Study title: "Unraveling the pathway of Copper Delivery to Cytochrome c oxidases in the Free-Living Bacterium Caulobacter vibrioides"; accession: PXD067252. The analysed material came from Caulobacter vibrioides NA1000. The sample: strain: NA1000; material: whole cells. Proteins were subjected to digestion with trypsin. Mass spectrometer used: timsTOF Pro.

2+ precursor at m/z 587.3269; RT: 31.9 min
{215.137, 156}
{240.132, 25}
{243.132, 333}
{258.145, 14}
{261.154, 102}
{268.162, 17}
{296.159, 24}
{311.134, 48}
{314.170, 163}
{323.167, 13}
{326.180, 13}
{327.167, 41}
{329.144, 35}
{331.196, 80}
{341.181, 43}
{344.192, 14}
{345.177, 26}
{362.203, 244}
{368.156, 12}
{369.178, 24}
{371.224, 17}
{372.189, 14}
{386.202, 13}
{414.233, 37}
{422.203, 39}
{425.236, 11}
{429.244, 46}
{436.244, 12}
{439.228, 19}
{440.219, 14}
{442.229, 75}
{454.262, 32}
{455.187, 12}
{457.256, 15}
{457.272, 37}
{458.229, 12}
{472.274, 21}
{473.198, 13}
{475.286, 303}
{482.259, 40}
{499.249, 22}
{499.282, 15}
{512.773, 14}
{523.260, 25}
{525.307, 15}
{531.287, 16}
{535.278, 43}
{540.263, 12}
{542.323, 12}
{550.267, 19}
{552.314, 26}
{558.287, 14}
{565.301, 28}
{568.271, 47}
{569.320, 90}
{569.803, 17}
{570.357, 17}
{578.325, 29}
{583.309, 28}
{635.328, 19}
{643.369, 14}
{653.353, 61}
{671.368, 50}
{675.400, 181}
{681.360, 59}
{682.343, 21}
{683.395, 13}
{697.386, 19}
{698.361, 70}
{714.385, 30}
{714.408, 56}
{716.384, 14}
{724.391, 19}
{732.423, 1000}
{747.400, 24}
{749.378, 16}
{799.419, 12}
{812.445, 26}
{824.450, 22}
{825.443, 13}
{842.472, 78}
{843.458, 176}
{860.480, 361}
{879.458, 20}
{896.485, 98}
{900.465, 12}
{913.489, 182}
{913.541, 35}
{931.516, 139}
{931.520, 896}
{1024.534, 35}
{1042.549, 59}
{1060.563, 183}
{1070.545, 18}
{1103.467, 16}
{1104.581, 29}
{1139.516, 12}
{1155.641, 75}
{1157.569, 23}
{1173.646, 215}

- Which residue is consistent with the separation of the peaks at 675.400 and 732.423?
  The two peaks differ by 57.023; this matches glycine (G), residue mass 57.021.

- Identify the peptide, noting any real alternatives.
  - LEAQGSILTNK: almost certain, 99%

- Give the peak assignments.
  215.137 → a2
240.132 → GSI-H2O internal
243.132 → b2
258.145 → GSI internal
261.154 → y2
296.159 → b3-H2O
311.134 → EAQ-H2O internal
314.170 → b3
329.144 → EAQ internal
344.192 → y3-H2O
345.177 → y3-NH3
362.203 → y3
386.202 → QGSI internal
414.233 → a4
442.229 → b4
457.256 → y9-H2O 2+
457.272 → y4-H2O
475.286 → y4
499.249 → b5
568.271 → b6-H2O
570.357 → y5-H2O
578.325 → parent-H2O 2+
675.400 → y6
681.360 → b7-H2O
682.343 → b7-NH3
714.408 → y7-H2O
732.423 → y7
812.445 → b8
842.472 → y8-H2O
843.458 → y8-NH3
860.480 → y8
913.489 → b9
931.520 → y9
1042.549 → y10-H2O
1060.563 → y10
1173.646 → parent

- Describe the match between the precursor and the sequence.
  Theoretical m/z 587.3273; mass error -0.7 ppm.

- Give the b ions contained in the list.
  b2, b3, b4, b5, b8 and b9.